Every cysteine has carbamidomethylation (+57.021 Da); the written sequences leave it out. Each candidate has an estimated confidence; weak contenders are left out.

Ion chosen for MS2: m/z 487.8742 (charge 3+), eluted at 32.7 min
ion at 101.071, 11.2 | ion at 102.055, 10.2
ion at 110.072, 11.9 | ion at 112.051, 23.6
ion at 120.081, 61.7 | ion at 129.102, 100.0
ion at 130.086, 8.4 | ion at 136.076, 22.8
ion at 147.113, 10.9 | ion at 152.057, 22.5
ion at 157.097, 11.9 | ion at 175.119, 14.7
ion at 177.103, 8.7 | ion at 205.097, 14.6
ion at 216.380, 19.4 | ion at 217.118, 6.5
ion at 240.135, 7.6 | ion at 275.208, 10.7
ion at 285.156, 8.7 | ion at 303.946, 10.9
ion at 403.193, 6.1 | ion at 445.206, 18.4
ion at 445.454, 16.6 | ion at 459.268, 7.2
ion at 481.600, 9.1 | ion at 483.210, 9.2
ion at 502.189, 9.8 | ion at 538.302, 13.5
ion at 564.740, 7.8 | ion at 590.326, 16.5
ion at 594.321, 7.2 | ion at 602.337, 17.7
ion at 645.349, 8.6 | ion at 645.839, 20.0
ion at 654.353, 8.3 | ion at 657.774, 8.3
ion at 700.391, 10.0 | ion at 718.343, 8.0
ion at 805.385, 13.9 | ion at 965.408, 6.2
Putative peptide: FGEYCSGEDGKGR
Confidence in the match: 99%
Modifications: only the fixed ones
Chemical formula: C60H88N18O23S
Theoretical neutral mass: 1460.5990 Da
Matched intensity: 31%
Bond coverage: 7 of 12
Precursor neutral mass: 1460.601 Da
Marked peaks:
120.081 → imm F
136.076 → imm Y
175.119 → y(1)
205.097 → b(2)
805.385 → y(8)
102.055 → imm E
483.210 → y(9) 2+
177.103 → a(2)
657.774 → y(12) 2+
718.343 → y(7)
564.740 → y(10) 2+
965.408 → y(9)
403.193 → y(8) 2+

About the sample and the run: Sample origin: Mus musculus. Conditions of this sample: genotype: wild type; health: healthy. Protease: trypsin. Acquisition: HCD on Q Exactive HF-X.